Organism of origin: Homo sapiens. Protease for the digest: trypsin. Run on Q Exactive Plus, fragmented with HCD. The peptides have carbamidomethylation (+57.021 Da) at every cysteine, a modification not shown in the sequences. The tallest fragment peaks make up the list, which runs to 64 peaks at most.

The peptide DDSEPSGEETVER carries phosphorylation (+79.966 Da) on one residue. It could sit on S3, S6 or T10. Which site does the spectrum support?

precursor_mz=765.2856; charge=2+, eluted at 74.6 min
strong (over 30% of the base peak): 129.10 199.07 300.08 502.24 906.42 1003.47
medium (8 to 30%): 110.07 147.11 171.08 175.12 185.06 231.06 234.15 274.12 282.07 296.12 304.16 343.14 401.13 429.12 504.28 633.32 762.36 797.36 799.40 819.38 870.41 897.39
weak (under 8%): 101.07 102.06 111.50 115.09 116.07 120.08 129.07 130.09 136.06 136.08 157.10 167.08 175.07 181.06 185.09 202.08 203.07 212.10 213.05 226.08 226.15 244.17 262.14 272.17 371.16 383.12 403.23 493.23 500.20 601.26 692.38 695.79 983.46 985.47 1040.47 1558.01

The modification is located at S3, i.e. DDS[Phospho]EPSGEETVER. The modification must be on S3, not on S6, to fit y9^2+ at 502.24, y8 at 906.42 and y9 at 1003.47. S3 fits y9^2+ at 502.24, y8 at 906.42 and y9 at 1003.47; the alternative, T10, fails to.

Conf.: 99%
Fragment matches:
ion	m/z
y1 +R	175.12
y2 +E	304.16
y3 +V	403.23
y4 +T	504.28
y5 +E	633.32
y6 +E	762.36
y7 +G	819.38
y8 +S	906.42
y9 +P	1003.47
y9^2+	502.24
b2 +DD	231.06
y9-H2O	985.47
y9-H2O^2+	493.23
y11-H3PO4^2+	601.26
b2-H2O	213.05
b3-H3PO4	300.08
b4-H3PO4	429.12
a2	203.07
int PS-CO	157.10
int PS-H2O	167.08
int PS	185.09
int EPSG	371.16
int PSGEE	500.20
Imm-E	102.06